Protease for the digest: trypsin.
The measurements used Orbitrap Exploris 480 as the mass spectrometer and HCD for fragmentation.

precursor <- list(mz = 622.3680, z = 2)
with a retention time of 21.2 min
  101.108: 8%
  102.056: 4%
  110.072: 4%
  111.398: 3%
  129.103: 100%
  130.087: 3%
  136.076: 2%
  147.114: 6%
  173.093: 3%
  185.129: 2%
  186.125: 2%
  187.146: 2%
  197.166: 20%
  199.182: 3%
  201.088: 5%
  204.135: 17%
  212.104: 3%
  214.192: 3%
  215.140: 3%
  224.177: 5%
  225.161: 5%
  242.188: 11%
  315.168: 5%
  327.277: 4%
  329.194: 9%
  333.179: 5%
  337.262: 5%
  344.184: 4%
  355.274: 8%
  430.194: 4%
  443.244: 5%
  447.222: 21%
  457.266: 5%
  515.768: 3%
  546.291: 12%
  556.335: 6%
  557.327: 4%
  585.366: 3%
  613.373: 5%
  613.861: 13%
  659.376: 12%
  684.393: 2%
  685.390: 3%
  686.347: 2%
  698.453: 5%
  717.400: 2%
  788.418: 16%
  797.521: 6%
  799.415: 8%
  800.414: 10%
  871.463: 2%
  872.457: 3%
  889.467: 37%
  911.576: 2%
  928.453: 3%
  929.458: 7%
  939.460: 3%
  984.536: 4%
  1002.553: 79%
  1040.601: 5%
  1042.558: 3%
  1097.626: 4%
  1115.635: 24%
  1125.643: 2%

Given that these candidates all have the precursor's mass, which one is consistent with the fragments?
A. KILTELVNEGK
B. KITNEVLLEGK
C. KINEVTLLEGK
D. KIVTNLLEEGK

It's A: KILTELVNEGK.

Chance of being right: 99%
Annotated peaks: 147.114 -> y1; 204.135 -> y2; 333.179 -> y3; 447.222 -> y4; 546.291 -> y5; 659.376 -> y6; 788.418 -> y7; 889.467 -> y8; 1002.553 -> y9; 1115.635 -> y10; 242.188 -> b2; 355.274 -> b3; 585.366 -> b5; 698.453 -> b6; 797.521 -> b7; 1040.601 -> b9; 1097.626 -> b10; 129.103 -> y1-H2O; 130.087 -> y1-NH3; 186.125 -> y2-H2O; 315.168 -> y3-H2O; 430.194 -> y4-NH3; 871.463 -> y8-H2O; 984.536 -> y9-H2O; 224.177 -> b2-H2O; 225.161 -> b2-NH3; 337.262 -> b3-H2O; 101.108 -> a1; 214.192 -> a2; 327.277 -> a3; 613.861 -> parent-NH3 2+; 187.146 -> internal-LT-CO; 215.140 -> internal-LT; 344.184 -> internal-LTE; 457.266 -> internal-ILTE; 102.056 -> imm E